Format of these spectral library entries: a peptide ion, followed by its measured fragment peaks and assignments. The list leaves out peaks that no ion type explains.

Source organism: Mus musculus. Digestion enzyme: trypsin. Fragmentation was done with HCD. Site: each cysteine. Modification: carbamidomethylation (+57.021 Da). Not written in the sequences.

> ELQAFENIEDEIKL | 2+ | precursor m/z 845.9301
[101.07]=624 immonium Q
[102.06]=97 a1
[120.08]=358 immonium F
[200.10]=155 internal QA
[215.14]=617 a2
[225.12]=366 b2-H2O
[242.15]=208 internal LQ
[243.13]=215 b2
[243.17]=97 y2-NH3
[244.09]=94 internal EN
[245.08]=114 internal ED
[260.20]=593 y2
[277.12]=103 internal FE
[353.18]=999 b3-H2O
[371.19]=298 b3
[373.28]=122 y3
[374.12]=137 internal EDE
[391.16]=101 internal FEN
[424.22]=340 b4-H2O
[442.23]=125 b4
[487.20]=106 internal IEDE
[502.32]=125 y4
[617.35]=170 y5
[746.39]=201 y6
[973.52]=163 y8
[1102.56]=299 y9
[1249.63]=282 y10
[1320.67]=273 y11
Probability correct: 0.99

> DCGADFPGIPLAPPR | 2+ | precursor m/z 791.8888
[120.08]=999 immonium F
[175.12]=430 y1
[276.06]=173 b2
[333.09]=220 b3
[352.20]=141 y3-NH3
[369.22]=452 y3
[404.12]=158 b4
[519.15]=132 b5
[650.40]=831 y6
[917.56]=971 y9
[1064.62]=209 y10
[1179.65]=119 y11
Probability correct: 0.99

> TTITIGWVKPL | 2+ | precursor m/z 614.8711
[159.09]=134 immonium W
[175.11]=248 a2
[185.09]=253 b2-H2O
[203.10]=343 b2
[229.15]=999 y2
[272.16]=83 internal TIG
[298.18]=375 b3-H2O
[316.19]=57 b3
[343.18]=284 internal GWV
[357.19]=148 internal IGW
[357.25]=304 y3
[385.25]=55 internal ITIG
[399.22]=323 b4-H2O
[417.23]=93 b4
[456.26]=127 internal IGWV
[458.24]=131 internal TIGW
[699.42]=144 y6
[812.50]=61 y7
[913.55]=125 y8
Probability correct: 0.99

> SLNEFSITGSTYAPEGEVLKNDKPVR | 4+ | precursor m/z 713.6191
[120.08]=178 immonium F
[136.08]=617 immonium Y
[173.13]=897 a2
[175.12]=159 y1
[199.11]=68 internal PE-CO
[201.12]=359 b2
[215.14]=63 internal IT
[216.10]=98 internal NE-CO
[226.08]=111 internal NE-H2O
[227.10]=78 internal PE
[229.12]=168 internal EV
[235.11]=85 internal FS
[244.09]=281 internal NE
[315.17]=80 b3
[371.24]=167 y3
[391.16]=133 internal NEF
[413.17]=86 internal PEGE
[444.21]=84 b4
[494.28]=192 y13+++
[494.61]=200 y13+++ iso1
[499.34]=359 y4
[591.28]=58 b5
[627.86]=168 y11++
[628.36]=174 y11++ iso1
[692.38]=138 y12++
[728.41]=133 y6
[740.91]=999 y13++
[776.43]=492 y14++
[856.50]=120 y7
[857.96]=199 y15++
[908.48]=109 y16++
[952.00]=58 y17++
[969.59]=108 y8
[980.51]=142 y18++
[1031.04]=175 y19++
[1068.65]=74 y9
[1480.81]=111 y13
Probability correct: 0.99